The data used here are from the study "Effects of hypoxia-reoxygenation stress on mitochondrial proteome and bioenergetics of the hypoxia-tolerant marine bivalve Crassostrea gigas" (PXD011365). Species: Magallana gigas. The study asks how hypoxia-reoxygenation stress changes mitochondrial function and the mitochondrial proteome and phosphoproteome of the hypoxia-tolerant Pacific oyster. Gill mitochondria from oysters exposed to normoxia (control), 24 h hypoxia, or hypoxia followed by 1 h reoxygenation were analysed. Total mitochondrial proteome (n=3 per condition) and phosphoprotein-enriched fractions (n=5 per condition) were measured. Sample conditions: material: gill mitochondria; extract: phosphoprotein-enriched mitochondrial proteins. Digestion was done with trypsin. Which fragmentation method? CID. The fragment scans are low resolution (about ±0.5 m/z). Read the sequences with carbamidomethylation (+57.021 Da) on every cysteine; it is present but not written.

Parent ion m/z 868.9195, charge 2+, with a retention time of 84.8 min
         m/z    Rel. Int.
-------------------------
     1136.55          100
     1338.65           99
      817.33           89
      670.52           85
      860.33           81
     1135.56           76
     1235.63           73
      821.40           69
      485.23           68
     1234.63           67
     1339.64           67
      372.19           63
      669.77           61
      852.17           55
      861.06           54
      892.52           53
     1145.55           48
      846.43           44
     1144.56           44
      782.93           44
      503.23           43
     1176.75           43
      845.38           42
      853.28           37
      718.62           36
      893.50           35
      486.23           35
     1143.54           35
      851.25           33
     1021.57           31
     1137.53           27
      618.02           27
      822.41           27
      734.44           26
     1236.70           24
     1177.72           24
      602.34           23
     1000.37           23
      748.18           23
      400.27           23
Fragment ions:
* 372.19 = y3 +KPK
* 734.44 = y7
* 821.40 = y8 +S
* 892.52 = y9 +A
* 1021.57 = y10 +E
* 1135.56 = y11 +N
* 1234.63 = y12 +V
* 618.02 = y12(2+)
* 503.23 = b4
* 602.34 = b5 +V
* 845.38 = b7 +NE
* 485.23 = b4-H2O
* 817.33 = a7
* 822.41 = y8 M+1
* 893.50 = y9 M+1
Peptide: [Acetyl]-MESIVNEASSTSSKPK (confidence 90%)
Modifications: acetylation on the N-terminus | Molecular formula: C71H121N19O29S | Matched intensity: 38% | Bonds covered: 7 of 15 | Protein: Protein FAM173B (CGI_10003828, K1PRS4) | Location: 1-16 | Organism: Magallana gigas | Precursor neutral mass: 1735.824 Da